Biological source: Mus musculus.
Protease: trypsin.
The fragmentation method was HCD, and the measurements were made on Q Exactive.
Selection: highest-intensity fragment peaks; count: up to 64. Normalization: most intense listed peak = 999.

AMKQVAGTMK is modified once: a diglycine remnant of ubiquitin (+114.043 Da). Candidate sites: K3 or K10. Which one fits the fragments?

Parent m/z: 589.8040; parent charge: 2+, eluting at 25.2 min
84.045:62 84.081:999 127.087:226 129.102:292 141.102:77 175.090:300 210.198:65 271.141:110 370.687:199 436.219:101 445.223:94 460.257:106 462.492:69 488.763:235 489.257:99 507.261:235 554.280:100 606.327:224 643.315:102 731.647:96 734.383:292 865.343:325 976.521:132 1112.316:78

The modification is placed on K3, which gives AMK(+114.04)QVAGTMK. The observation of y5 at 507.261, y6 at 606.327 and y7 at 734.383 is consistent with K3 and inconsistent with K10.

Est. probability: 0.99
Fragment ions: y4 436.219 | y5 +A 507.261 | y6 +V 606.327 | y7 +Q 734.383 | y8 +K(+114.04) 976.521 | y8(2+) 488.763 | y9(2+) +M 554.280 | b3 +AMK(+114.04) 445.223 | y1-H2O 129.102 | y5-H2O 489.257 | a2 175.090 | imm Q-NH3 84.045 | imm K-NH3 84.081